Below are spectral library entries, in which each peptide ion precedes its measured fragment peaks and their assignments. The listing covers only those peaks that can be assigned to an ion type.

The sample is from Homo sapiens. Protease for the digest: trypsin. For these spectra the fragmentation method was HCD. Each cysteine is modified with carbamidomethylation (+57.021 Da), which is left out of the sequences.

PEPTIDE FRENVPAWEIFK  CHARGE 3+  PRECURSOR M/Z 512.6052
120.081	43	immonium F
129.103	55	y(1)-18
130.087	16	y(1)-17
147.113	30	y(1)
159.092	17	immonium W
287.150	9	b(2)-17
294.182	22	y(2)
355.174	8	internal PAW
387.169	10	internal AWE
407.263	11	y(3)
429.214	6	internal WEI
433.219	7	b(3)
445.743	26	y(7)^2
519.266	10	a(4)
536.309	10	y(4)
547.263	100	b(4)
597.305	13	internal PAWEI
618.337	56	a(5)
646.331	36	b(5)
722.387	31	y(5)
793.427	23	y(6)
890.477	30	y(7)
How sure: 0.99

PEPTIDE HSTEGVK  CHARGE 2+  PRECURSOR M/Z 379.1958
72.082	39	immonium V
84.045	14	immonium E-18
84.082	95	immonium K-17
102.056	8	immonium E
110.072	100	immonium H
129.103	53	y(1)-18
130.087	41	y(1)-17
147.113	47	y(1)
207.089	4	b(2)-18
225.098	15	b(2)
303.203	9	y(3)
370.195	17	precursor-18^2
370.687	6	precursor-17^2
494.198	5	b(5)-18
512.212	8	b(5)
533.298	4	y(5)
583.284	8	a(6)
611.278	6	b(6)
620.330	15	y(6)
How sure: 0.98

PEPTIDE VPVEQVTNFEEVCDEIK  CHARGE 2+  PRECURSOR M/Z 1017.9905
147.113	25	y(1)
169.134	68	a(2)
197.129	99	b(2)
228.136	9	internal QV
229.120	9	internal VE
240.099	8	internal EQ-18
258.110	13	internal EQ
260.198	23	y(2)
276.066	8	internal CD
296.197	21	b(3)
326.172	53	internal PVE
339.169	10	internal VEQ-18
357.177	17	internal VEQ
371.230	10	y(3)-18
389.240	10	y(3)
397.245	11	a(4)
405.108	16	internal CDE
425.240	37	b(4)
454.230	55	internal PVEQ
504.266	17	y(4)
525.305	15	a(5)
536.275	9	b(5)-17
553.299	86	b(5)
624.372	17	a(6)
652.370	32	b(6)
654.345	10	internal PVEQVT
664.298	52	y(5)
735.405	8	b(7)-18
763.369	29	y(6)
867.453	9	b(8)
892.412	31	y(7)
959.942	12	y(16)-17^2
1009.477	18	precursor-17^2
1014.527	7	b(9)
1021.451	35	y(8)
1143.570	7	b(10)
1168.521	39	y(9)
1272.626	13	b(11)
1282.562	36	y(10)
1366.590	8	y(11)-17
1371.694	8	b(12)
1383.615	100	y(11)
1482.686	45	y(12)
1593.713	14	y(13)-17
1610.739	19	y(13)
1722.743	9	y(14)-17
1739.791	24	y(14)
How sure: 0.99

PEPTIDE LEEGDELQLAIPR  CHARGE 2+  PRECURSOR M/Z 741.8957
158.093	6	y(1)-17
175.120	38	y(1)
215.140	78	a(2)
241.083	10	internal EE-18
242.151	10	internal LQ
243.134	63	b(2)
245.077	7	internal DE
255.146	12	y(2)-17
259.093	8	internal EE
272.172	100	y(2)
284.088	8	internal EGD-18
302.098	12	internal EGD
372.178	5	b(3)
385.257	40	y(3)
415.184	5	internal GDEL
431.142	5	internal EEGD
456.296	35	y(4)
526.214	9	b(5)-18
544.221	7	b(5)
569.378	35	y(5)
655.255	7	b(6)-18
680.407	5	y(6)-17
697.438	43	y(6)
810.521	30	y(7)
939.566	21	y(8)
1054.590	10	y(9)
1111.615	37	y(10)
1223.633	5	y(11)-17
1240.657	40	y(11)
How sure: 0.99